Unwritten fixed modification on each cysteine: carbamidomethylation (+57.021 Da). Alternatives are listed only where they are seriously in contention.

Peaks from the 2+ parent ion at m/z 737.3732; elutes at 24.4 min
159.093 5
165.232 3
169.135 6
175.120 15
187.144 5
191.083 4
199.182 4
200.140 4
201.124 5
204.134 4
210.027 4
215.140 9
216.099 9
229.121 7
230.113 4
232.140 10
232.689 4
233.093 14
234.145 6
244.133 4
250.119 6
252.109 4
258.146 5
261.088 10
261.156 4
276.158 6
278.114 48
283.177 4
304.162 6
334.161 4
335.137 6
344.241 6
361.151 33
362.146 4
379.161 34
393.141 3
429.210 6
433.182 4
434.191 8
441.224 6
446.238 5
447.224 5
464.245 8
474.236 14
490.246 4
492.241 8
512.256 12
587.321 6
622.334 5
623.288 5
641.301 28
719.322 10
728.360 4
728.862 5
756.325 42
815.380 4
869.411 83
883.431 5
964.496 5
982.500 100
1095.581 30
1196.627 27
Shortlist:
1. YNTIILDEAHER (0.99)
Theoretical neutral mass: 1472.7260 Da | Explained intensity: 73% | Bond coverage: 10 of 11 | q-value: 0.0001 | Measured neutral mass: 1472.732 Da | Stretches of unproven order: Y1-N2
Assigned peaks:
175.120	y(1)
187.144	int(TI-CO)
215.140	int(TI)
216.099	int(NT)
250.119	a(2)
261.088	b(2)-NH3
278.114	b(2)
304.162	y(2)
361.151	b(3)-H2O
379.161	b(3)
441.224	y(3)
474.236	b(4)-H2O
492.241	b(4)
512.256	y(4)
587.321	b(5)-H2O
623.288	y(5)-H2O
641.301	y(5)
728.360	precursor-H2O(2+)
728.862	precursor-NH3(2+)
756.325	y(6)
869.411	y(7)
982.500	y(8)
1095.581	y(9)
1196.627	y(10)

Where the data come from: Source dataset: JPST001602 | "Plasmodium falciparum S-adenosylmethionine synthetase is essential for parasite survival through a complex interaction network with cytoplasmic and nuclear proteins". The sample: organism: Plasmodium falciparum; strain: NF54; extract: streptavidin pull-down of biotinylated proteins; method: nanoLC-MS/MS Orbitrap Exploris 480 DDA positive mode. Proteolysis: trypsin. Fragmentation was carried out by HCD.